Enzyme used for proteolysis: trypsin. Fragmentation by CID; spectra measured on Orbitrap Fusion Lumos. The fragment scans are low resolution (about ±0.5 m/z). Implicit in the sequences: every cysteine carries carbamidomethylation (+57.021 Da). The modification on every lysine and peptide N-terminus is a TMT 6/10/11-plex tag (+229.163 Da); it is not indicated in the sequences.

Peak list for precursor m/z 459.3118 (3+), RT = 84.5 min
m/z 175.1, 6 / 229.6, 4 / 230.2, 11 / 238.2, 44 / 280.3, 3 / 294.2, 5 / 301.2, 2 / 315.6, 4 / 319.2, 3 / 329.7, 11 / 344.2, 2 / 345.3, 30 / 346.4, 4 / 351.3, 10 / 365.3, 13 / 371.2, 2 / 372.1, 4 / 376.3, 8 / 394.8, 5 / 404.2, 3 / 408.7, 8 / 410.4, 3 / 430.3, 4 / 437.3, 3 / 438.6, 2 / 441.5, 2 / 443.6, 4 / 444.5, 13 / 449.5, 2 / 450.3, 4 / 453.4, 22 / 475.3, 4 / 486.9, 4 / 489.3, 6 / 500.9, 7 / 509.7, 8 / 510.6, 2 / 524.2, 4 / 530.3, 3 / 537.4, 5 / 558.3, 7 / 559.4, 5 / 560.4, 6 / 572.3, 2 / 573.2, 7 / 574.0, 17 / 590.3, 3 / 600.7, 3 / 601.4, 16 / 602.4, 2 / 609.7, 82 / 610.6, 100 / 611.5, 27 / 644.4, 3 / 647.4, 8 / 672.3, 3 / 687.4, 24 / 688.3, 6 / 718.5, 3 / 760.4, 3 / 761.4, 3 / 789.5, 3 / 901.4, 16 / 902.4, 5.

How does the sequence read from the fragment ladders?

The precursor ion (m/z 459.3118, charge 3+) has a neutral mass of 1374.914 Da.

From a start of water plus a proton (19.018), the y ions read from the C-terminal end:
y1 376.3: +357.3 = K(+229.16)
y2 489.3: +113.0 = L/I
y3 560.4: +71.1 = A
y4 647.4: +87.0 = S
y5 718.5: +71.1 = A
y6 789.5: +71.0 = A
Intact peptide (MH+) less the final y ion: 586.4 = K(+229.16) with the terminal +229.16

The matching sequence is KAASALK, which has a calculated mass of 1374.917 Da. The steps do not tell L from I, so the letters chosen there are not shown by the ladders.

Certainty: 99%
Fragment annotation: 329.7 [b2^2+], 365.3 [b3^2+], 376.3 [y1], 408.7 [b4^2+], 444.5 [b5^2+], 453.4 [prec-H2O^3+], 489.3 [y2], 500.9 [b6^2+], 560.4 [y3], 647.4 [y4], 718.5 [y5], 789.5 [y6]